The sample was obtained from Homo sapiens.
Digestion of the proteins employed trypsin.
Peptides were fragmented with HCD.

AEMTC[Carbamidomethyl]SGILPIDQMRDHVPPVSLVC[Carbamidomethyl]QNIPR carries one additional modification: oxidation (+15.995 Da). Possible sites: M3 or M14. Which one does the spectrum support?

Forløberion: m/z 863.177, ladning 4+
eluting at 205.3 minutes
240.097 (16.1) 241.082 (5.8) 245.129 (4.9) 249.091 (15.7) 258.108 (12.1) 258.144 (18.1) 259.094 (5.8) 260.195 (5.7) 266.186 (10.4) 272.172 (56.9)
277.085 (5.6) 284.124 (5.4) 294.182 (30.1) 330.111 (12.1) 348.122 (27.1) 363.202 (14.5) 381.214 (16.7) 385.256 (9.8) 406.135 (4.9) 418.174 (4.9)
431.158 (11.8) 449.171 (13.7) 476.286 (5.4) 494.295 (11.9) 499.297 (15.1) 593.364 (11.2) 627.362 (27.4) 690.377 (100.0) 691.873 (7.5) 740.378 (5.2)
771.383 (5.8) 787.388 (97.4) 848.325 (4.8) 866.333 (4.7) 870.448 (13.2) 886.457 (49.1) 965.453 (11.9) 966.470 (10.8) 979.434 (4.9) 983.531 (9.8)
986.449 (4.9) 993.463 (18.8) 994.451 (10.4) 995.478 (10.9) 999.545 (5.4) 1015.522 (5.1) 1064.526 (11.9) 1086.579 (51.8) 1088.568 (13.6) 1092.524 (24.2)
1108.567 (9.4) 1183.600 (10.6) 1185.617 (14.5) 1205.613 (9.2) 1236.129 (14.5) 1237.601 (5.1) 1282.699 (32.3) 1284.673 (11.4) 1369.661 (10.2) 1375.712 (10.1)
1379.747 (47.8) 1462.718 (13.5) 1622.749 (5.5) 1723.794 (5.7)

The modification resides on M3; written in full, AEM[Oxidation]TC[Carbamidomethyl]SGILPIDQMRDHVPPVSLVC[Carbamidomethyl]QNIPR. b3 at 348.122, b4 at 449.171 and y21++ at 1236.129: consistent with M3, not with M14.

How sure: very strong, 99%
Assignments:
* 249.091 = int M[Oxidation]T
* 258.144 = int SGI
* 272.172 = y2
* 277.085 = int EM[Oxidation]
* 284.124 = b3-CH4SO
* 294.182 = int VPP
* 330.111 = b3-H2O
* 348.122 = b3
* 381.214 = int PPVS
* 385.256 = y3
* 418.174 = int C[Carbamidomethyl]SGI
* 431.158 = b4-H2O
* 449.171 = b4
* 494.295 = int PPVSL
* 499.297 = y4
* 593.364 = int PPVSLV
* 627.362 = y5
* 690.377 = y12++
* 787.388 = y6
* 848.325 = b8-H2O
* 866.333 = b8
* 886.457 = y7
* 979.434 = b9
* 986.449 = b17++
* 999.545 = y8
* 1086.579 = y9
* 1092.524 = b29+++
* 1236.129 = y21++
* 1282.699 = y11
* 1379.747 = y12